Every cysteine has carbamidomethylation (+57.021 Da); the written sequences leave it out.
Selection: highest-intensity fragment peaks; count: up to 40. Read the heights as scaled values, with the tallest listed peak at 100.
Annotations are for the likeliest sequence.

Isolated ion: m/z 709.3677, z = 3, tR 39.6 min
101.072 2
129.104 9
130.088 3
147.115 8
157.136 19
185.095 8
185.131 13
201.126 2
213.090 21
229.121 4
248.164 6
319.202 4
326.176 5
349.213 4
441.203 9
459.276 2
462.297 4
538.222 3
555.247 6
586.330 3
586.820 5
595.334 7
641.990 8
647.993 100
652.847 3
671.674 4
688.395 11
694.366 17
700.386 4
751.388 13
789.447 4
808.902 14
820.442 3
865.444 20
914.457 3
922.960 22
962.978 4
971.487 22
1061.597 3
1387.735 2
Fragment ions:
147.115  y1 +K
248.164  y2 +T
349.213  y3 +T
462.297  y4 +L
688.395  y6 +PE
789.447  y7 +T
459.276  y8^2+ +K
1387.735  y13
694.366  y13^2+
751.388  y14^2+ +N
808.902  y15^2+ +D
865.444  y16^2+ +L
922.960  y17^2+ +D
971.487  y18^2+ +P
647.993  y18^3+
671.674  y19^3+ +A
185.131  b2 +LA
129.104  y1-18
130.088  y1-17
962.978  y18-17^2+
157.136  a2
185.095  internal PD-28
201.126  internal DL-28
213.090  internal PD
229.121  internal DL
326.176  internal PDL
441.203  internal PDLD
555.247  internal PDLDN
Best hit: LAPDLDNPNSGDKTPELTTK - 99%
Mods: none
Elemental formula: C90H148N24O35
Share of listed intensity explained: 88%
Bonds covered: 14 of 19
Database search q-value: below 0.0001
Measured neutral mass: 2125.081 Da
Order not fixed by the main ion series: P8-D12, P15-E16

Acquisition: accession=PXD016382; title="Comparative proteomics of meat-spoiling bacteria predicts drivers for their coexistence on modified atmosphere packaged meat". Experimental condition: material: bacterial cells; medium: meat simulation medium; time: exponential growth phase. Proteins were proteolysed with trypsin. Fragmentation by HCD; spectra measured on Q Exactive HF-X.